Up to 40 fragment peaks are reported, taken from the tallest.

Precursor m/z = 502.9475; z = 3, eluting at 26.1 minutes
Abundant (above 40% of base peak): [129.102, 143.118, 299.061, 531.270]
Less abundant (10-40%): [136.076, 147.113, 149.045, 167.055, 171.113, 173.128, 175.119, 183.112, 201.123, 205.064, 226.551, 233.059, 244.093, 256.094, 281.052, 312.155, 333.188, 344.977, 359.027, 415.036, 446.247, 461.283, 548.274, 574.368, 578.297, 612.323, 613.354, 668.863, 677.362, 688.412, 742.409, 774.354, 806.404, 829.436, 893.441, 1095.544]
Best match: AVLKDEYNLKTGR, firm
Chemical formula: C66H111N19O21 | Calculated mass: 1505.8202 Da | Precursor mass error: +0.3 ppm | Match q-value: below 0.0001 | Organism: Fervidobacterium pennivorans | Order taken from the database: A1-V2, D5-Y7, T11-G12
Ions assigned: imm(Y) (136.076), a2 (143.118), b2 (171.113), y1 (175.119), y3 (333.188), y11³⁺ (446.247), y4 (461.283), y9²⁺ (548.274), y5 (574.368), y10²⁺ (612.323), y11²⁺ (668.863), y6 (688.412), y9 (1095.544)
Likely interfering peptide: LSEVGM[+15.9949]NLK/2 at m/z 503.77, with y1 (147.113), b2 (201.123), y5 (578.297), y6 (677.362), y7 (806.404), y8 (893.441)

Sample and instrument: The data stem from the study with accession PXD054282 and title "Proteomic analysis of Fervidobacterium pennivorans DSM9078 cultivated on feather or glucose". Derived from Fervidobacterium pennivorans DSM 9078. The study asks which enzymes the thermophilic anaerobe Fervidobacterium pennivorans DSM 9078 uses to degrade chicken feather keratin. Cells were grown with feather or glucose as the sole carbon source, and both the cellular proteome and the exoproteome were analysed by label-free shotgun proteomics. The sample: strain: DSM 9078; genome: CP003260. Enzyme used for proteolysis: trypsin. The mass spectrometer used for acquisition was Orbitrap Exploris 480.